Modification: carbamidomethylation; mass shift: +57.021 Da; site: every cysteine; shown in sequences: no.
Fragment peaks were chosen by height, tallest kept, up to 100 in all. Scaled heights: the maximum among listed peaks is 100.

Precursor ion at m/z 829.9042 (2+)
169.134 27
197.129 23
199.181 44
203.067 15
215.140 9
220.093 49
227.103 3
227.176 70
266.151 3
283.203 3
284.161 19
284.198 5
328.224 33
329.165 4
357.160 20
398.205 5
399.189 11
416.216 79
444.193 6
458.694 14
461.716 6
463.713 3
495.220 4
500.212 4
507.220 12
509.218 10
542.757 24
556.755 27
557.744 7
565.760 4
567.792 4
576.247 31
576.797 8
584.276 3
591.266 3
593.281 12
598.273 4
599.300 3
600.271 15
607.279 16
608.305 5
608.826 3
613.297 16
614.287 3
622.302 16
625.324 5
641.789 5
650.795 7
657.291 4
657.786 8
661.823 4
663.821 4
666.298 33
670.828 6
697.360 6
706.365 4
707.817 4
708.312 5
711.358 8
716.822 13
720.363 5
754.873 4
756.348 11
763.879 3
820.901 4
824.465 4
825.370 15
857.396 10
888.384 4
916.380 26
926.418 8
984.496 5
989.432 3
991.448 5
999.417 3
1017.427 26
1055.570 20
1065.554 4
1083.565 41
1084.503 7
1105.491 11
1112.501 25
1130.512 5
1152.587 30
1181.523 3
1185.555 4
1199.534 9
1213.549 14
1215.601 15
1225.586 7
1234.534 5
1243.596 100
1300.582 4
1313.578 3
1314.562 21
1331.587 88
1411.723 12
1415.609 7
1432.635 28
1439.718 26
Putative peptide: ILTPENRCVCPVSN [99%]
Formula: C68H115N21O23S2
Calculated monoisotopic mass: 1657.7916 Da
Mass error: +1.3 ppm
Matched intensity: 69%
Bonds covered: 12 of 13
Protein match: EGF-containing fibulin-like extracellular matrix protein 1 (EFEMP1, Q12805)
Residues: 370-383
Species: Homo sapiens
Observed mass: 1657.794 Da
Termini: one end was not made by the enzyme
Order taken from the database: none
Fragment ions:
mz,ion
169.134,int. PV-CO
197.129,int. PV
199.181,a2
203.067,y2-NH3
215.140,int. LT
220.093,y2
227.103,int. PE
227.176,b2
266.151,int. PVS-H2O
284.161,int. PVS
328.224,b3
357.160,int. VCP
398.205,y4-H2O
399.189,y4-NH3
416.216,y4
444.193,int. CPVS
576.247,y5
613.297,b10-H2O 2+
622.302,b10 2+
657.786,y11-NH3 2+
661.823,b11-H2O 2+
666.298,y11 2+
670.828,b11 2+
707.817,y12-H2O 2+
708.312,y12-NH3 2+
711.358,b12-H2O 2+
716.822,y12 2+
720.363,b12 2+
754.873,b13-H2O 2+
756.348,int. PENRCV
763.879,b13 2+
820.901,precursor-H2O 2+
824.465,b7
984.496,b8
991.448,y8
1055.570,a9
1065.554,b9-H2O
1083.565,b9
1105.491,y9
1215.601,a10
1225.586,b10-H2O
1234.534,y10
1243.596,b10
1313.578,y11-H2O
1314.562,y11-NH3
1331.587,y11
1411.723,a12
1415.609,y12-NH3
1432.635,y12
1439.718,b12

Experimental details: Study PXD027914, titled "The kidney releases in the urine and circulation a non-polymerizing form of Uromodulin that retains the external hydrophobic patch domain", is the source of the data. The sample is from Homo sapiens. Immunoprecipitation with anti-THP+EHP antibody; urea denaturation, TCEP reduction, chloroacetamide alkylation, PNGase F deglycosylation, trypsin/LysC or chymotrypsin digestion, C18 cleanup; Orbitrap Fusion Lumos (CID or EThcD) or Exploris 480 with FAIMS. Conditions of this sample: method: Orbitrap Fusion Lumos, chymotrypsin digest, EThcD. Protease for the digest: chymotrypsin. MS/MS fragmentation: HCD.